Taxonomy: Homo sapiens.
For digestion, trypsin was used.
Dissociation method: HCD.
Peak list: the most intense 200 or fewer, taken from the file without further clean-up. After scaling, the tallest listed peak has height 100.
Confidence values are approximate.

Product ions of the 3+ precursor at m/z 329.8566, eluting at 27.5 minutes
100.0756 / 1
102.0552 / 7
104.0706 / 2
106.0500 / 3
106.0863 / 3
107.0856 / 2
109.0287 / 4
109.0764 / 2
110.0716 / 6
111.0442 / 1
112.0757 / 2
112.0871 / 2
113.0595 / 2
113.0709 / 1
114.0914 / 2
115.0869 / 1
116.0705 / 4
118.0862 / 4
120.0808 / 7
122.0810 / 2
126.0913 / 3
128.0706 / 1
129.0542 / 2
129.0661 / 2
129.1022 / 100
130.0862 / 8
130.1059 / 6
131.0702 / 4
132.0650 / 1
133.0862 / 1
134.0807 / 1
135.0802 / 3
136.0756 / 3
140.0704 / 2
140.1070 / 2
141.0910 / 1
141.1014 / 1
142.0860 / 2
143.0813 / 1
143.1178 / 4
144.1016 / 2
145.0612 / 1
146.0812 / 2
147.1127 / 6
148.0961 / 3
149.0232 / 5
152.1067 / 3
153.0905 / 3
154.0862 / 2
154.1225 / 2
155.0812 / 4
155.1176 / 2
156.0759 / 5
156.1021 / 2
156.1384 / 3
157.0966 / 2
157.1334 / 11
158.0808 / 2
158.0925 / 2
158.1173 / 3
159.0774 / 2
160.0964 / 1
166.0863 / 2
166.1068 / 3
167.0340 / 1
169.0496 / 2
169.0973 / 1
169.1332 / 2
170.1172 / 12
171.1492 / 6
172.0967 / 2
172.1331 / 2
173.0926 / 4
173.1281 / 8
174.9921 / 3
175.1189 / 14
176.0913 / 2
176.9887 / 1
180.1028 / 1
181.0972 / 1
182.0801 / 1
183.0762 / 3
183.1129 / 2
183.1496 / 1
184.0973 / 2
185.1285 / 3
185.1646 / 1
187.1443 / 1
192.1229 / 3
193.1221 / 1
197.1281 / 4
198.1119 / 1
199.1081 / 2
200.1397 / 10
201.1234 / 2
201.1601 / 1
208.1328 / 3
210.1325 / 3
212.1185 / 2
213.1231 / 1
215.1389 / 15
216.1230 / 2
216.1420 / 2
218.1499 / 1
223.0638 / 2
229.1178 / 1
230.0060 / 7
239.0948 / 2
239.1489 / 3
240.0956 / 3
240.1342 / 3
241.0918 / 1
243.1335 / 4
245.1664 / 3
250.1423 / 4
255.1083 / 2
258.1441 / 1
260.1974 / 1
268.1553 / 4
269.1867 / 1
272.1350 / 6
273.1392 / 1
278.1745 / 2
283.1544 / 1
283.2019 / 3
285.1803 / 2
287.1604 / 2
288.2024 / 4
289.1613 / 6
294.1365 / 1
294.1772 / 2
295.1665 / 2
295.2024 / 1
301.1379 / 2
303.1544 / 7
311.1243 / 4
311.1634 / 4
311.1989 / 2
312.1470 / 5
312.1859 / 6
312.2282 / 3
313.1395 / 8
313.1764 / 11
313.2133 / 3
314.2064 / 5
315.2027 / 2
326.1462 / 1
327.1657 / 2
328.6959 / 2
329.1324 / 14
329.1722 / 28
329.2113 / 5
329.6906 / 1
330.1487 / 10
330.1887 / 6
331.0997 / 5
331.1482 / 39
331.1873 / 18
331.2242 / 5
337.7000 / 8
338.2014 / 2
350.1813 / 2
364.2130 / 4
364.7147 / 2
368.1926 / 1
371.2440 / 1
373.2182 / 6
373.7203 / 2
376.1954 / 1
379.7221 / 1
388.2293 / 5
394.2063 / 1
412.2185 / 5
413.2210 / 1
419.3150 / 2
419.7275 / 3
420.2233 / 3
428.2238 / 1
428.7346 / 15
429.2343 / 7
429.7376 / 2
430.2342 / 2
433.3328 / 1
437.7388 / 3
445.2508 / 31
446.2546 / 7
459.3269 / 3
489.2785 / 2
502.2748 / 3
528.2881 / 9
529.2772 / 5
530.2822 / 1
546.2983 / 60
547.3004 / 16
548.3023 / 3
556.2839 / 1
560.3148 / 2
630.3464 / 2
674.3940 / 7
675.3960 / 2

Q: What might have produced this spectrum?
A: LEAKTGVNR (prob. 99%)

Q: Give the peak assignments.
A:
- y1 +R, 175.1189
- y2 +N, 289.1613
- y3 +V, 388.2293
- y4 +G, 445.2508
- y5 +T, 546.2983
- y6 +K, 674.3940
- y6 2+, 337.7000
- y7 2+ +A, 373.2182
- y8 2+ +E, 437.7388
- b2 +LE, 243.1335
- y1-NH3, 158.0925
- y2-NH3, 272.1350
- y4-NH3, 428.2238
- y5-H2O, 528.2881
- y5-NH3, 529.2772
- y7-H2O 2+, 364.2130
- y8-H2O 2+, 428.7346
- a2, 215.1389
- int. TGV-H2O, 240.1342
- int. TGV, 258.1441
- immonium E, 102.0552
- immonium R-NH3, 112.0871
- a2 isotope, 216.1420
- y2-NH3 isotope, 273.1392
- y6 2+ isotope, 338.2014
- y7-H2O 2+ isotope, 364.7147
- y7 2+ isotope, 373.7203
- y8-H2O 2+ isotope, 429.2343
- y8-H2O 2+ 2nd isotope, 429.7376
- y4 isotope, 446.2546
- y5-NH3 isotope, 530.2822
- y5 isotope, 547.3004
- y5 2nd isotope, 548.3023
- y6 isotope, 675.3960

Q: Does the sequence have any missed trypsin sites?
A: 1 altogether: after K4.

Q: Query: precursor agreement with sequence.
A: Error -3.0 ppm vs. calculated m/z 329.8576.

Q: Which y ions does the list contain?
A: y1, y2, y3, y4, y5, y6, y7 and y8.

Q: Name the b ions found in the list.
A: b2.